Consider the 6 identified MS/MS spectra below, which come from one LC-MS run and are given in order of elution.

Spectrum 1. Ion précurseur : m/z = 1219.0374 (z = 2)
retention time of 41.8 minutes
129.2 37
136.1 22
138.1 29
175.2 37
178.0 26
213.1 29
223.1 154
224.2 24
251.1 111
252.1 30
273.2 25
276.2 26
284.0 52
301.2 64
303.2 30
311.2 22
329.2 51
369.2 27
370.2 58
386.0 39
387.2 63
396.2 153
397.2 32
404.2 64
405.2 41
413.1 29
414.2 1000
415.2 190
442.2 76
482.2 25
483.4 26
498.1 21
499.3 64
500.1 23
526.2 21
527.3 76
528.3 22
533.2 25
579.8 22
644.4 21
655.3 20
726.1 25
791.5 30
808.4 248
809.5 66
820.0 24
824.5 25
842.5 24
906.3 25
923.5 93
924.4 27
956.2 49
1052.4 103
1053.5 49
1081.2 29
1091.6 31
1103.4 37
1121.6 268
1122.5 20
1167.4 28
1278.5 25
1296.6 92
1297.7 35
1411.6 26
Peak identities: b3 414.2, y6 808.4, b3 iso1 415.2, b3-H2O 396.2, y8 1052.4, y7 923.5, y10 1296.6, b4 527.3, y6 iso1 809.5, a4 499.3, y3 404.2, y3-NH3 387.2, y8 iso1 1053.5, y1 175.2, y10 iso1 1297.7, b3-H2O iso1 397.2, y6-NH3 791.5, y9 1167.4, y7 iso1 924.4, y11 1411.6, y2 276.2, y7-NH3 906.3, y4 533.2, Imm-Y 136.1, b4 iso1 528.3, y5-NH3 644.4
Candidate peptides:
* IYHLPDAESDEDEDFKEQTR (high, 99%)
Chemical formula: C104H153N27O41 | Residues the ladder does not order: I1-H3, P5-S9, F15-K16

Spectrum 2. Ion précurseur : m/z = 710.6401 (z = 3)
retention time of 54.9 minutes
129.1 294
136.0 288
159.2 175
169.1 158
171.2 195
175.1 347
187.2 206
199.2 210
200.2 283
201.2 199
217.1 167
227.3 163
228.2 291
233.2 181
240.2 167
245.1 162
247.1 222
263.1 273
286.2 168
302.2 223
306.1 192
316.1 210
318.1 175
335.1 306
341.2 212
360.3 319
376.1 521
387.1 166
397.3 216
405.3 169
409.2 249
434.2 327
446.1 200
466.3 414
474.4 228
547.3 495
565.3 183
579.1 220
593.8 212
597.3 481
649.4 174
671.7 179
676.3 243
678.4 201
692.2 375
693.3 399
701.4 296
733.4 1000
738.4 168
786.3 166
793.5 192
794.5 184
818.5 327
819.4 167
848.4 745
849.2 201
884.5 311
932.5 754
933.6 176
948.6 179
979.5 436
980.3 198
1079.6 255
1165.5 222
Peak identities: y6 733.4, y7 848.4, y4 547.3, y8 979.5, y1 175.1, y3 434.2, y2 335.1, y5 676.3, y10 1165.5, b3-H2O 316.1, b2 187.2, y7 iso1 849.2, a3 306.1, a6 565.3, y2-NH3 318.1, b4 405.3, b4-H2O 387.1, b2-H2O 169.1
Candidate peptides:
* VSFASTDEQDAMDGELVC[Carbamidomethyl]R (high, 99%)
Chemical formula: C86H136N24O35S2 | Residues the ladder does not order: V1-S2, F3-A4, S5-Q9, D10-A11

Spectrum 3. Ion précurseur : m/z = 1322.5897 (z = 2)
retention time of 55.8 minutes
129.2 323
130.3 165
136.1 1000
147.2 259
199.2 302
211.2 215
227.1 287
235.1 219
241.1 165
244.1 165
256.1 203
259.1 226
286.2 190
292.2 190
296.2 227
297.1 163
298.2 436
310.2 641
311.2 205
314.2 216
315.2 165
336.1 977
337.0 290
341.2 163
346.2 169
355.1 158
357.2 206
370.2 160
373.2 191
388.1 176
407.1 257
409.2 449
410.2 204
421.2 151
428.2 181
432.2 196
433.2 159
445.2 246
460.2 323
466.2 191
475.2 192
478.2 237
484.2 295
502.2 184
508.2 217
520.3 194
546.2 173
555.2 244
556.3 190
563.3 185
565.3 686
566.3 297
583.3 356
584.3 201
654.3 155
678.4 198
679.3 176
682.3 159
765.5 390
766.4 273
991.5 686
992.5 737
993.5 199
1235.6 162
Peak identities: Imm-Y 136.1, y5 565.3, y9 991.5, y2 310.2, y3 409.2, y7 765.5, b5-H2O 460.2, y5 iso1 566.3, y1 147.2, b5 478.2, y4 508.2, y6 or b7 678.4, y2-H2O 292.2, a6 563.3
Candidate peptides:
* AAYGDLSSEEEEENEPESLGVVYK (fairly high, 90%)
Chemical formula: C113H170N26O47 | Residues the ladder does not order: A1-D5, L6-E15, P16-E17, S18-L19

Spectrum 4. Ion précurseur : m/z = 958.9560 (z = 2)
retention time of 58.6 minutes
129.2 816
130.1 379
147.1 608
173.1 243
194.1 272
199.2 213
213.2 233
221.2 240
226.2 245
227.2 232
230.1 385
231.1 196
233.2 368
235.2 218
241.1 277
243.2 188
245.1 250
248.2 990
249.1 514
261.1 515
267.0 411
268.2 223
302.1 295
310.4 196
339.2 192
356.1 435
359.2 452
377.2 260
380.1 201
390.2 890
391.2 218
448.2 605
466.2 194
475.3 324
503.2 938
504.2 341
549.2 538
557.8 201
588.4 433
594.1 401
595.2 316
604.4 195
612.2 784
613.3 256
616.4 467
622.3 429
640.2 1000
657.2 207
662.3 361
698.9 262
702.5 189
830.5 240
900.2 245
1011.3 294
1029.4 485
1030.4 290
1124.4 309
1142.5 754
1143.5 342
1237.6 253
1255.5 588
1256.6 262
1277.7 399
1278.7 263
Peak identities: b5 640.2, y2 248.2, b4 503.2, y1-H2O 129.2, b9 1142.5, y1 147.1, y4 448.2, b10 1255.5, y5 549.2, b8 1029.4, b3-H2O 356.1, b5-H2O 622.3, y11 1277.7, y6 662.3, b9 iso1 1143.5, b4 iso1 504.2, b8 iso1 1030.4, b2-H2O 241.1, y11 iso1 1278.7, b10 iso1 1256.6, y12-H2O²⁺ 698.9, y3 377.2, b10-H2O 1237.6, b7 900.2
Candidate peptides:
* EEDEHPYELLLTAETK (high, 99%)
Chemical formula: C84H129N19O32 | Residues the ladder does not order: E1-E4, P6-Y7

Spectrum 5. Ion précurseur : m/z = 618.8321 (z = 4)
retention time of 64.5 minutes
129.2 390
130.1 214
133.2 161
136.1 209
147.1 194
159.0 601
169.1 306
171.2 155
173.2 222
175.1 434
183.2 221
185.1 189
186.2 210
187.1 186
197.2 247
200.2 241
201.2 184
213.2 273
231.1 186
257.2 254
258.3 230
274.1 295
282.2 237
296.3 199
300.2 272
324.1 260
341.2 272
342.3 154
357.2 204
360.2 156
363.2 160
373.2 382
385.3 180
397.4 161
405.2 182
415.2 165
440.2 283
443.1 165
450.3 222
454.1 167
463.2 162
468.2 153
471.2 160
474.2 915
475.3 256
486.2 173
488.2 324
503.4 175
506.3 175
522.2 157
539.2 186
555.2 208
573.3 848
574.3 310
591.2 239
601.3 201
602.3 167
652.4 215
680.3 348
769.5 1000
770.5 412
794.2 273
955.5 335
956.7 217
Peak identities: y7 769.5, y4 474.2, y5 573.3, Imm-W 159.0, y1 175.1, y7 iso1 770.5, y3 373.2, b6 680.3, y9 955.5, y5 iso1 574.3, y2 274.1, y4 iso1 475.3, a6 652.4, a5 539.2, b3-H2O 405.2, y7²⁺ 385.3, b4-NH3 463.2
Candidate peptides:
* KFFGSLPDSWASGHSVPVVTVVR (fairly high, 90%)
Chemical formula: C115H174N30O31 | Residues the ladder does not order: K1-L6, P7-H14, S15-V16, P17-V18

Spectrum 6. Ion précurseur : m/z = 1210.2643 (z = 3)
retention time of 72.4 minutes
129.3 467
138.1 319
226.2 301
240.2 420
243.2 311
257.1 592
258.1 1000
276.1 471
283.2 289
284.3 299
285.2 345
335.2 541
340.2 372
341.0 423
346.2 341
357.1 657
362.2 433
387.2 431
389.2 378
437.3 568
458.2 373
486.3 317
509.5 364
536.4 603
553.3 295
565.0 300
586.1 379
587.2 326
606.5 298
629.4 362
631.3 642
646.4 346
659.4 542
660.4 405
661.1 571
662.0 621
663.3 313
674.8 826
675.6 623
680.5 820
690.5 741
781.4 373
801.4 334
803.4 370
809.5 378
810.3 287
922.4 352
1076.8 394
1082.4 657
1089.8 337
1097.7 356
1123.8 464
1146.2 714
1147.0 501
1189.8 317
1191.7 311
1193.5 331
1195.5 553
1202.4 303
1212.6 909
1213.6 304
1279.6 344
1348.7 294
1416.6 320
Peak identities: y6 680.5, y9 1082.4, y2-H2O 257.1, y10 1195.5, b6 659.4, b3 276.1, y3 362.2, y7 809.5, y4 509.5, y8 922.4, b11²⁺ 606.5, b12 1348.7
Candidate peptides:
* STSVFHPELVNHIVFENNQQLLC[Carbamidomethyl]LEGNFSQK (fairly high, 90%)
Chemical formula: C161H246N44O50S | Residues the ladder does not order: S1-S3, V4-H6, P7-N11, I13-L21, G26-N27, S29-K31

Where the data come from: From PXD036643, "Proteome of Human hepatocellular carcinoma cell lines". The specimen is from Homo sapiens. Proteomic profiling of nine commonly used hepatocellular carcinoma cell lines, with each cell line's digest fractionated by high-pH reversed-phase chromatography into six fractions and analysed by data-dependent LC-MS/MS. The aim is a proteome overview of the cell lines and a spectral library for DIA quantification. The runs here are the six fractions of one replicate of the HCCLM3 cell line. Sample conditions: run type: fraction series; strain: HCCLM3; material: cultured cells; health: hepatocellular carcinoma; medium: DMEM with 10% fetal bovine serum; extract: whole-cell lysate tryptic peptides, high-pH reversed-phase fractionated; fraction: 1. The protease here was trypsin. Peptides were fragmented with HCD and the spectra were recorded on Q Exactive HF. Fragment m/z values are accurate only to about 0.5.